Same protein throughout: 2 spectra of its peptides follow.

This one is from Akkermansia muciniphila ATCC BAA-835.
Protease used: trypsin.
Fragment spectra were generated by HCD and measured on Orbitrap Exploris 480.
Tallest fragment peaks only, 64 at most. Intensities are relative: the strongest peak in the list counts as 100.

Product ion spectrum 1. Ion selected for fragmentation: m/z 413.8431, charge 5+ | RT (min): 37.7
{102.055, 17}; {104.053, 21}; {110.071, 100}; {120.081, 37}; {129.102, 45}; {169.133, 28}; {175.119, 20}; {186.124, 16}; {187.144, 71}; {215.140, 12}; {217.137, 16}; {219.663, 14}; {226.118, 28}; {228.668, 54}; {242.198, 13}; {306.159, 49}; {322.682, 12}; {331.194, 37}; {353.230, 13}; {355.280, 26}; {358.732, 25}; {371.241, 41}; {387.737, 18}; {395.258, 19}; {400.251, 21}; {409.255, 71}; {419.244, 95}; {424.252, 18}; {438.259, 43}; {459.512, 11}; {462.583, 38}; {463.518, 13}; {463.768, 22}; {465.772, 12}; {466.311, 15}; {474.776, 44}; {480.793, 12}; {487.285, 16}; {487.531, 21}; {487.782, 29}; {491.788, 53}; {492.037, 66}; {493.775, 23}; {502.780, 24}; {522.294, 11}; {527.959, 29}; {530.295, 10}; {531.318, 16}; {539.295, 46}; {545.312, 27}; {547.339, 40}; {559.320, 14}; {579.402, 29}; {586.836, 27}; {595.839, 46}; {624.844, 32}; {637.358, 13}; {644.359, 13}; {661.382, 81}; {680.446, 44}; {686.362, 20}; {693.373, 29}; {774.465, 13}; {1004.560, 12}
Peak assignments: 175.12 is y1 +R, 306.16 is y2 +M, 419.24 is y3 +L, 547.34 is y4 +K, 661.38 is y5 +N, 331.19 is y5++, 774.47 is y6 +I, 387.74 is y6++, 438.26 is y7++ +T, 1004.56 is y8 +E, 502.78 is y8++, 559.32 is y9++ +I, 624.84 is y10++ +M, 693.37 is y11++ +H, 462.58 is y11+++, 527.96 is y13+++ +PV, 215.14 is b2 +TI, 371.24 is b3 +R, 186.12 is b3++, 680.45 is b6 +IPV, 409.26 is b7++ +H, 474.78 is b8++ +M, 531.32 is b9++ +I, 595.84 is b10++ +E, 644.36 is y5-NH3, 322.68 is y5-NH3++, 493.78 is y8-H2O++, 353.23 is b3-H2O, 466.31 is b4-H2O, 400.25 is b7-H2O++, 465.77 is b8-H2O++, 586.84 is b10-H2O++, 637.36 is b11-H2O++, 187.14 is a2, 102.06 is immonium E, 104.05 is immonium M, 110.07 is immonium H
Ranking:
#1 TIRIPVHMIETINKLMR [99%]

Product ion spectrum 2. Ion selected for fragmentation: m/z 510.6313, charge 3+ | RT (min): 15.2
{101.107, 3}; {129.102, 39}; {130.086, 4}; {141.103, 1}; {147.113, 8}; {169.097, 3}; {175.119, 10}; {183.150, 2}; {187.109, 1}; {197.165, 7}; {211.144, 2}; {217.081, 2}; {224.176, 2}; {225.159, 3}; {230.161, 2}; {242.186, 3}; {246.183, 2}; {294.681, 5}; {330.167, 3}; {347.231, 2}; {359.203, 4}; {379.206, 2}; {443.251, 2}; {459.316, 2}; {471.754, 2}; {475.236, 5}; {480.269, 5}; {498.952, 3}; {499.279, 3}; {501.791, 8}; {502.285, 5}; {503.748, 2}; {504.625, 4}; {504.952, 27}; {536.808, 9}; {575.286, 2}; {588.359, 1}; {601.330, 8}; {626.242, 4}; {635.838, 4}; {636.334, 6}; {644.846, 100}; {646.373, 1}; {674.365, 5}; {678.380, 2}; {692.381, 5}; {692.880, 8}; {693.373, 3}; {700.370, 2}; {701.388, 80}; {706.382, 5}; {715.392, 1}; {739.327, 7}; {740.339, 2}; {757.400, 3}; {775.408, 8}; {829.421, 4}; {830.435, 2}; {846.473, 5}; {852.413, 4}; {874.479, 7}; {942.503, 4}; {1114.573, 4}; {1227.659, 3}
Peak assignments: 175.12 is y1 +R, 459.32 is y3 +RK, 230.16 is y3++, 588.36 is y4 +E, 294.68 is y4++, 359.20 is y5++ +E, 480.27 is y7++ +LE, 536.81 is y8++ +I, 601.33 is y9++ +E, 644.85 is y10++ +S, 701.39 is y11++ +L, 242.19 is b2 +KL, 1227.66 is b10, 678.38 is b11++ +K, 700.37 is y5-NH3, 829.42 is y6-NH3, 635.84 is y10-H2O++, 636.33 is y10-NH3++, 692.38 is y11-H2O++, 692.88 is y11-NH3++, 224.18 is b2-H2O, 225.16 is b2-NH3, 101.11 is a1, 504.63 is parent-H2O+++, 504.95 is parent-NH3+++, 217.08 is internal-SE, 330.17 is internal-LSE, 443.25 is internal-LSEI
Ranking:
#1 KLSEILEEERKR [90%]
Looks chimeric with: QRFLETVK (2+, m/z 510.80): 147.11 is y1, 246.18 is y2, 347.23 is y3, 674.37 is b5, 775.41 is b6, 874.48 is b7

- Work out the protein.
  RNA polymerase sigma factor SigA (sigA, B2UM02).

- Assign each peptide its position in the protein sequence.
  KLSEILEEERKR (131-142), TIRIPVHMIETINKLMR (521-537).

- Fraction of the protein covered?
  4%, that is 29 of 688 residues.